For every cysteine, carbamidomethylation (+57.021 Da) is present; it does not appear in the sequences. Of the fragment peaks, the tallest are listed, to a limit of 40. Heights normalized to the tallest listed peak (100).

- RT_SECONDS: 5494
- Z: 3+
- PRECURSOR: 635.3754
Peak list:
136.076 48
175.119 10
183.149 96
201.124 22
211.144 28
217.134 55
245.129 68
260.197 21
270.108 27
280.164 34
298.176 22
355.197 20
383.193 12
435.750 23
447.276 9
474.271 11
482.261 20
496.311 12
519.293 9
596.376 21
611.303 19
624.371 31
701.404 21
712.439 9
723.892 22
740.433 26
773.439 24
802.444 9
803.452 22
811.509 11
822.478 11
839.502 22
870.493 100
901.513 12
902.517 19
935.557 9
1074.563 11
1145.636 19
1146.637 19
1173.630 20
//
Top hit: IPSLPAKDLVPGDIVELK
Estimated probability: 90%
Modifications: none | Chemical formula: C88H150N20O26 | Calculated mass: 1903.1030 Da | Precursor mass error: +0.7 ppm | Share of listed intensity explained: 48% | Bonds covered: 7 of 17 | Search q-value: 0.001 | Taxon: Cajanus cajan | Measured neutral mass: 1903.104 Da | Residues whose order the peaks leave open: I1-P2, L4-D8, G12-E16, L17-K18
Assigned peaks: 183.149 is a2, 211.144 is b2, 260.197 is y2, 270.108 is internal-PGD, 280.164 is b3-H2O, 298.176 is b3, 383.193 is internal-PGDI, 435.750 is y8++, 482.261 is internal-PGDIV, 611.303 is internal-PGDIVE, 624.371 is internal-PAKDLV, 773.439 is y7, 822.478 is b8, 870.493 is y8, 935.557 is b9

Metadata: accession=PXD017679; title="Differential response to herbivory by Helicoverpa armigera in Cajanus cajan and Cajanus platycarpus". The specimen is from Cajanus cajan. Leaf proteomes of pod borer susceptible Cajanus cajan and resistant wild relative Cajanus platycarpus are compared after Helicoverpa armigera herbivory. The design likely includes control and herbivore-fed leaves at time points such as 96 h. Sample details: material: leaf. Digestion protease: trypsin. Which instrument? Q Exactive HF.